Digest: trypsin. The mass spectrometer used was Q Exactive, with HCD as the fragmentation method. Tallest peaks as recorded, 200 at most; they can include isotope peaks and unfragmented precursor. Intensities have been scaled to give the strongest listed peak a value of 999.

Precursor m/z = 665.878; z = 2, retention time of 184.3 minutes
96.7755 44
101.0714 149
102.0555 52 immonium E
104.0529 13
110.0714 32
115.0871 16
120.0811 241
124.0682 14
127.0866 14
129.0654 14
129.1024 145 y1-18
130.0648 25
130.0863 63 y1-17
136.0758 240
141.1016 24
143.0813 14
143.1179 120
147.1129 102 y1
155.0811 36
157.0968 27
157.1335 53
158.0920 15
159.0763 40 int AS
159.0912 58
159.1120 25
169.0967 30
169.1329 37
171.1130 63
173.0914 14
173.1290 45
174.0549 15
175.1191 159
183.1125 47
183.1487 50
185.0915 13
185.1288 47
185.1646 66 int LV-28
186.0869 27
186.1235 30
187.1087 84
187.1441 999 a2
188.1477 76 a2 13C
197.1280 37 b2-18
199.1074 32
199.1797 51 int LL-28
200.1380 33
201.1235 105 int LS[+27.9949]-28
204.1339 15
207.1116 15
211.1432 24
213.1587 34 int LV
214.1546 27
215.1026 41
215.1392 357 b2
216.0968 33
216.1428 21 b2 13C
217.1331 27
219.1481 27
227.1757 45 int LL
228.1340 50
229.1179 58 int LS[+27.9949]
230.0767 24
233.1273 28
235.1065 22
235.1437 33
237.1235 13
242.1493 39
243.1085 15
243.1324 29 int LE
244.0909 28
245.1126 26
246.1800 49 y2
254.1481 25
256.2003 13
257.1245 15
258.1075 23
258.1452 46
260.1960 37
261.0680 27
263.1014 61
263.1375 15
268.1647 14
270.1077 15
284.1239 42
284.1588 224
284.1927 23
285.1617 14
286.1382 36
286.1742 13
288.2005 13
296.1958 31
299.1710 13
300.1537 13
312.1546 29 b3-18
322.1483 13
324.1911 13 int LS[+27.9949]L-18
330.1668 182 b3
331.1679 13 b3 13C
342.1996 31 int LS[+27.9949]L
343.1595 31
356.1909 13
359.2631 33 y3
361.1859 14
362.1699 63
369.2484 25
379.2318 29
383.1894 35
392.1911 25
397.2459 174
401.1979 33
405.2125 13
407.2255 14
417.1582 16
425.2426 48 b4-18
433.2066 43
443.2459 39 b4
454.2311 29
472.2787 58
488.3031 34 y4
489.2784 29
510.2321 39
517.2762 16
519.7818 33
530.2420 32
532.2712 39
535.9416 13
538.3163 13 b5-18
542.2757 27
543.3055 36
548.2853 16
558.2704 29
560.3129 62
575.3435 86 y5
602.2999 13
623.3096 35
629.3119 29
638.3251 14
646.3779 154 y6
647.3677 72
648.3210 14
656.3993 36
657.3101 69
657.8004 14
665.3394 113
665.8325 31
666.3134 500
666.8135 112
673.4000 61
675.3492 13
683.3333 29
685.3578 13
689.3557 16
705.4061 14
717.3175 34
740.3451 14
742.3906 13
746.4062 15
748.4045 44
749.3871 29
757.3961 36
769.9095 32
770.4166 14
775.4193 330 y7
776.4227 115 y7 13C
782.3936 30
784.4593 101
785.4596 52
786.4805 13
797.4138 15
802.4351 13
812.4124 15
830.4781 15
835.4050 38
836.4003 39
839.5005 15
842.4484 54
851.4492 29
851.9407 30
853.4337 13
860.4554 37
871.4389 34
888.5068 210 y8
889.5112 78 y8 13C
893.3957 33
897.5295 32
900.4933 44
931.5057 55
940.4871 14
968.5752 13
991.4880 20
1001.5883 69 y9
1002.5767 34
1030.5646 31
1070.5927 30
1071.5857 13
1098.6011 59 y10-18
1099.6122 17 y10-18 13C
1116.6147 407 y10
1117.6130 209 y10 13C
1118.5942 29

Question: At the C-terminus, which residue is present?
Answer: Lysine (K)

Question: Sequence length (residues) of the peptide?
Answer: Residue count: 12.

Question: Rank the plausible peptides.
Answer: TLS[+27.9949]LLEASELVK (90%)

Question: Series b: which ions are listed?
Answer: b2, b3 and b4.

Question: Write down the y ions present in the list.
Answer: y1, y2, y3, y4, y5, y6, y7, y8, y9 and y10.